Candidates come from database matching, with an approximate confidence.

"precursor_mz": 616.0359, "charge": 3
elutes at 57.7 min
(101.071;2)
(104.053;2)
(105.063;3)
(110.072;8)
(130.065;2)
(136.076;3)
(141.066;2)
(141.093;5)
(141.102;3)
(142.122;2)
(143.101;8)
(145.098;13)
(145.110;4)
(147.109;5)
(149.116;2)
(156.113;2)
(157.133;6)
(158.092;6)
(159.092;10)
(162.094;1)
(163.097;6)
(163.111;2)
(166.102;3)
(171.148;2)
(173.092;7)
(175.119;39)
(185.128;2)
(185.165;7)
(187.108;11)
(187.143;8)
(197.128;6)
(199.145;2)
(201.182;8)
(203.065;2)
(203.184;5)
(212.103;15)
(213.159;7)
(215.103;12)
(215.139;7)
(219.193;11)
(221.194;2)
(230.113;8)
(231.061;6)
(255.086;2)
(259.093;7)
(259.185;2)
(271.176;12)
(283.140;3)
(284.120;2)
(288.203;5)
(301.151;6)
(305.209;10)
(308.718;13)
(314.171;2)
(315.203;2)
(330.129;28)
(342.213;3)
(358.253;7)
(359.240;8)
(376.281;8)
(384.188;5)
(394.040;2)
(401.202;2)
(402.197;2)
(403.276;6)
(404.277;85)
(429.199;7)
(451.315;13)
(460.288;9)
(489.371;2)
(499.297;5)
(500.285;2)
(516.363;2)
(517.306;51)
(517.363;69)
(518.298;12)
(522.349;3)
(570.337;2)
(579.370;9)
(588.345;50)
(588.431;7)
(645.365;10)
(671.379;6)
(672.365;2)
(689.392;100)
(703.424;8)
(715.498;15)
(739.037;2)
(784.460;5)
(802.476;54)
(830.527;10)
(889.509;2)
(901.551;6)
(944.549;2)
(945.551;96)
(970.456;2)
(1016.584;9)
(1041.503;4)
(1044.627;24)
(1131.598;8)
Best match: (+304.21)-VLVVDDVITAGTAIR [firm, 99%]
PTMs: an iTRAQ 8-plex tag on the N-terminus | Chemical formula: C75[13C]7H144N21[15N]O25 | Mass error: -1.1 ppm | Backbone bonds with an ion: 13 of 14 | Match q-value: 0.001 | Order not fixed by the main ion series: none
Ion assignments: int(TA-CO) at 145.098 | int(AI-CO) at 157.133 | y1-NH3 at 158.092 | int(VV-CO) at 171.148 | int(TA) at 173.092 | y1 at 175.119 | int(AI) at 185.128 | int(LV-CO) at 185.165 | int(VD-CO) at 187.108 | int(IT-CO) at 187.143 | int(IT-H2O) at 197.128 | int(VV) at 199.145 | int(DD-CO) at 203.065 | int(TAG-H2O) at 212.103 | int(LV) at 213.159 | int(VD) at 215.103 | int(IT) at 215.139 | int(TAG) at 230.113 | int(DD) at 231.061 | y2-NH3 at 271.176 | y2 at 288.203 | int(AGTA) at 301.151 | int(VVD) at 314.171 | int(VDD) at 330.129 | y3-NH3 at 342.213 | y3 at 359.240 | a1 at 376.281 | b1 at 404.277 | int(VVDD) at 429.199 | y4 at 460.288 | a2 at 489.371 | y5-H2O at 499.297 | y5-NH3 at 500.285 | y5 at 517.306 | b2 at 517.363 | y6-H2O at 570.337 | y6 at 588.345 | a3 at 588.431 | y7-H2O at 671.379 | y7-NH3 at 672.365 | y7 at 689.392 | b4 at 715.498 | y8-H2O at 784.460 | y8 at 802.476 | b5 at 830.527 | y9 at 901.551 | b6 at 945.551 | y10 at 1016.584 | b7 at 1044.627 | y11 at 1131.598

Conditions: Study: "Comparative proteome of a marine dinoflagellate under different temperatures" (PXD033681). The sample was sourced from Prorocentrum donghaiense. Trizol protein extraction, reduction/alkylation, trypsin digestion, C18 desalting, iTRAQ 8-plex labelling, high-pH reversed-phase fractionation, nano-LC-MS/MS on a Q Exactive. Recorded for this sample: material: cells; medium: K medium in filtered seawater (30 psu); itraq mix: 19, 22, 25 and 28 °C, two biological replicates each. Digestion enzyme: trypsin. Mass spectrometer: Q Exactive. Fragmentation method: HCD.